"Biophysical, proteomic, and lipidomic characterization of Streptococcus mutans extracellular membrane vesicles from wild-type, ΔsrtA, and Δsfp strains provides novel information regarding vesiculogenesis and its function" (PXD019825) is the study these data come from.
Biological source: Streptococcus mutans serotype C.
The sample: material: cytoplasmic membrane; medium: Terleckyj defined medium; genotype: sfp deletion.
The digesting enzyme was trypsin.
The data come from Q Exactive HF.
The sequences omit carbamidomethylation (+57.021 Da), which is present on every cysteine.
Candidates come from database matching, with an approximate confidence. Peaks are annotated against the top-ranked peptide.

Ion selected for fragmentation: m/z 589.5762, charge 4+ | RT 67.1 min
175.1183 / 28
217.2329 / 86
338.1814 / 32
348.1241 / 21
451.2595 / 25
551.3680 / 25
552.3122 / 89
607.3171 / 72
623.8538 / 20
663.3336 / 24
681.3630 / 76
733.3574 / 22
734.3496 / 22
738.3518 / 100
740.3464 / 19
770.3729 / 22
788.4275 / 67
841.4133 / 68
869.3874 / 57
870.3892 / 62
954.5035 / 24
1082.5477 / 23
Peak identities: 175.1183 (y1 +R); 338.1814 (y2 +Y); 451.2595 (y3 +I); 552.3122 (y4 +T); 681.3630 (y5 +E); 551.3680 (b5); 623.8538 (b11^2); 788.4275 (b14^2 +LTD); 663.3336 (y5-18)
Proposed peptide: ALRPLPEKFHGLTDVETIYR
Assignment confidence: fairly confident
Mods: none; Mass error: +0.4 ppm; Bond coverage: 8 of 19; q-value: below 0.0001; Taxon: Streptococcus mutans; Precursor neutral mass: 2354.276 Da